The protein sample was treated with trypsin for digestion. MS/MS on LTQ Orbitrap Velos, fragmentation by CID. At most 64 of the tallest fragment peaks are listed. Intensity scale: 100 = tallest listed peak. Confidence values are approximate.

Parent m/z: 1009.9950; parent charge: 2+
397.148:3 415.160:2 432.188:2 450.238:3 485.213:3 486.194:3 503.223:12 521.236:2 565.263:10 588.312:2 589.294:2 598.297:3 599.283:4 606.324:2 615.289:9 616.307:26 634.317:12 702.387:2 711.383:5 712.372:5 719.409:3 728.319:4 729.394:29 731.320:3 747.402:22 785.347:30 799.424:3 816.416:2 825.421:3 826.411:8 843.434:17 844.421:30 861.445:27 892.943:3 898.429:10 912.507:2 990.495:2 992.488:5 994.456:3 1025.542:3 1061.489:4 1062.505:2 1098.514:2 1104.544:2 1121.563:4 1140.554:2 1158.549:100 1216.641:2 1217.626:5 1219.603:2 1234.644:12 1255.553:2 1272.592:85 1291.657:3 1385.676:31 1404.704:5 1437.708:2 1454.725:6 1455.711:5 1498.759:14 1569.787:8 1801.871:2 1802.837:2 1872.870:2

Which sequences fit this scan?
{"SFGSAALLNPYLGYDTMAK": "99%"}

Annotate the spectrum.
ion	m/z
b(5)-H2O	432.188
y(4)	450.238
b(6)-H2O	503.223
b(6)	521.236
y(5)	565.263
a(7)	606.324
b(7)-H2O	616.307
b(7)	634.317
a(8)	719.409
y(6)	728.319
b(8)-H2O	729.394
b(8)	747.402
y(7)	785.347
b(9)-H2O	843.434
b(9)-NH3	844.421
b(9)	861.445
y(17) 2+	892.943
y(8)	898.429
y(9)	1061.489
b(11)-NH3	1104.544
b(11)	1121.563
y(10)	1158.549
b(12)-H2O	1216.641
b(12)-NH3	1217.626
b(12)	1234.644
y(11)-NH3	1255.553
y(11)	1272.592
b(13)	1291.657
y(12)	1385.676
b(14)-NH3	1437.708
b(14)	1454.725
y(13)	1498.759
b(18)	1872.870

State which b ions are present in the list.
b6, b7, b8, b9, b11, b12, b13, b14 and b18.

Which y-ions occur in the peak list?
y4, y5, y6, y7, y8, y9, y10, y11, y12, y13 and y17.

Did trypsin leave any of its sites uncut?
It has none.

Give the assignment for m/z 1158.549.
Identity of m/z 1158.549: y(10) - the last 10 residues (PYLGYDTMAK), charge 1+.